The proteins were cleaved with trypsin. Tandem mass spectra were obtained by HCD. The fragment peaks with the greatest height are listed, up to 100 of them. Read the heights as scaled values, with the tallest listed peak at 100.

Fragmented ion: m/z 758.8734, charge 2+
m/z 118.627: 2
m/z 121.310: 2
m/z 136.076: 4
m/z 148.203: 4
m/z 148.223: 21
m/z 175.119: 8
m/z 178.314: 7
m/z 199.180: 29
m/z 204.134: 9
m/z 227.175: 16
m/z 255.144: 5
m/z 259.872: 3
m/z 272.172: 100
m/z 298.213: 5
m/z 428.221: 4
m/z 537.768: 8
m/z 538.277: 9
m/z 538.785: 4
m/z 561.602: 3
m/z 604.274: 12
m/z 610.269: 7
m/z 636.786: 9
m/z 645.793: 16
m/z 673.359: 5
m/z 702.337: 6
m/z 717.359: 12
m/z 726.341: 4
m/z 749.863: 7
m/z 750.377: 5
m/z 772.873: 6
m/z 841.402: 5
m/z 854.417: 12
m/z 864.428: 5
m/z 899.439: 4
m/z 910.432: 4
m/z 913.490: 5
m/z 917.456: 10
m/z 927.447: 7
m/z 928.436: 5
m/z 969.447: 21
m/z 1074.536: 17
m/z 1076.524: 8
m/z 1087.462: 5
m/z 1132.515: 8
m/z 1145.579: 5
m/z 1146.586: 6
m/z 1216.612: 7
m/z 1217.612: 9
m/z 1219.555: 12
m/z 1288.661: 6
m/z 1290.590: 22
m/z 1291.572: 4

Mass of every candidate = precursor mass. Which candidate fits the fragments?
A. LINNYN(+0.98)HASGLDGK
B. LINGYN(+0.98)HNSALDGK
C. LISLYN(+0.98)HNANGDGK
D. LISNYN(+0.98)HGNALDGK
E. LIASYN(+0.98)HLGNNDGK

Best fit: E

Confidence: 99%
Marked peaks: {"imm(Y)": 136.076, "a(2)": 199.180, "y(2)": 204.134, "b(2)": 227.175, "b(3)": 298.213, "y(6)": 604.274, "y(11)^2+": 610.269, "y(12)-H2O^2+": 636.786, "y(12)^2+": 645.793, "y(13)^2+": 702.337, "y(7)": 717.359, "precursor-H2O^2+": 749.863, "precursor-NH3^2+": 750.377, "y(8)": 854.417, "b(8)": 913.490, "y(9)": 969.447, "y(10)": 1132.515, "y(11)": 1219.555, "y(12)": 1290.590}